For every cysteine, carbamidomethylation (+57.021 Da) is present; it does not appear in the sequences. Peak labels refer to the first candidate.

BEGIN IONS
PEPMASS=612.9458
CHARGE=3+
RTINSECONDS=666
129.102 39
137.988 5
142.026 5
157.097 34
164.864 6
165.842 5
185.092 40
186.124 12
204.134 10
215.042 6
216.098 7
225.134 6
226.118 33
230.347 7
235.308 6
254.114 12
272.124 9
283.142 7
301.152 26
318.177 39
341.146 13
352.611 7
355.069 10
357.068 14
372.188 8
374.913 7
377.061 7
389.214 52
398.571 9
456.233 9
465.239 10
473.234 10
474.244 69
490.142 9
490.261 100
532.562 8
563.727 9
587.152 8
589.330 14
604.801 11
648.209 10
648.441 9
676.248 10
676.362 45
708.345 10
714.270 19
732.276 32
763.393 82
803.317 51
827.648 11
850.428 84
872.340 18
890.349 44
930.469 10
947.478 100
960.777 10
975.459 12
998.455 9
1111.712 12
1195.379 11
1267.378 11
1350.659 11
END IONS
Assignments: y2 +GK = 204.134 | y3 +N = 318.177 | y4 +A = 389.214 | y5 +T = 490.261 | y6 +V = 589.330 | y7 +S = 676.362 | y8 +S = 763.393 | y9 +S = 850.428 | y10 +P = 947.478 | y10++ = 474.244 | b7 = 732.276 | b8 +A = 803.317 | b9 +S = 890.349 | y1-H2O = 129.102 | y2-H2O = 186.124 | y3-NH3 = 301.152 | y4-NH3 = 372.188 | y5-NH3 = 473.234 | y10-H2O++ = 465.239 | b2-H2O = 225.134 | b2-NH3 = 226.118 | b3-NH3 = 341.146 | b7-H2O = 714.270 | b9-H2O = 872.340 | int SP-CO = 157.097 | int SP = 185.092 | int SPS-H2O = 254.114 | int SPS = 272.124
Best match: NKDGDDSASPSSSVTANGK
Assignment confidence: 0.98
Other possibilities: nothing close
PTMs: none; Chemical formula: C71H117N23O34; Calculated mass: 1835.8133 Da; Precursor mass error: +1.2 ppm; Share of listed intensity explained: 77%; Cleavages seen: 11 of 18; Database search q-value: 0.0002; Species: Saccharomyces cerevisiae; Observed mass: 1835.816 Da

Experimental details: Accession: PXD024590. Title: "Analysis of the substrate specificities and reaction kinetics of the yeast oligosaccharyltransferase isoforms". Sample species: Saccharomyces cerevisiae. Recorded for this sample: strain: BY4742 derivative; material: purified oligosaccharyltransferase complex; genotype: OST3 complex only (ost6 deletion, OST3 overexpression, OST4-1D4 tag); extract: tryptic peptides, EndoH deglycosylated. Proteins were digested with trypsin. MS2 spectra: HCD, acquired on Q Exactive.